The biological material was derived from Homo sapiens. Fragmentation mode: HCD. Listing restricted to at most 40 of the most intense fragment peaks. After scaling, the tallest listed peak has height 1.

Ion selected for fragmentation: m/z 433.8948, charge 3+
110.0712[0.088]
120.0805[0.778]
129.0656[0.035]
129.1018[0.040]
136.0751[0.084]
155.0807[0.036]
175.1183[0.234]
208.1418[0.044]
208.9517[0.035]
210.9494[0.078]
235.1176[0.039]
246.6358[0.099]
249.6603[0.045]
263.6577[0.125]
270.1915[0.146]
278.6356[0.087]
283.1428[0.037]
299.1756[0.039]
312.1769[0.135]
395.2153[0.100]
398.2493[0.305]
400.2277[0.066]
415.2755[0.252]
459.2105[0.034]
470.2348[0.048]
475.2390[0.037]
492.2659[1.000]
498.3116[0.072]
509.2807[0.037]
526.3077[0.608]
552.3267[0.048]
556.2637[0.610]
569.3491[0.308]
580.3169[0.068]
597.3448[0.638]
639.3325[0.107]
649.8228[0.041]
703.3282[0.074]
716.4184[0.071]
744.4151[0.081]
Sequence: RIQQAFPM[+15.9949]HR [99%]
Error: -3.1 ppm | Share of listed intensity explained: 86% | Precursor neutral mass: 1298.663 Da | Order taken from the database: R1-I2
Fragment annotation: 175.1183 y1 | 312.1769 y2 | 459.2105 y3 | 556.2637 y4 | 278.6356 y4^2 | 703.3282 y5 | 270.1915 b2 | 398.2493 b3 | 526.3077 b4 | 263.6577 b4^2 | 597.3448 b5 | 299.1756 b5^2 | 744.4151 b6 | 395.2153 y3-64 | 492.2659 y4-64 | 246.6358 y4-64^2 | 639.3325 y5-64 | 509.2807 b4-17 | 580.3169 b5-17 | 498.3116 a4 | 569.3491 a5 | 716.4184 a6 | 110.0712 immonium H | 120.0805 immonium F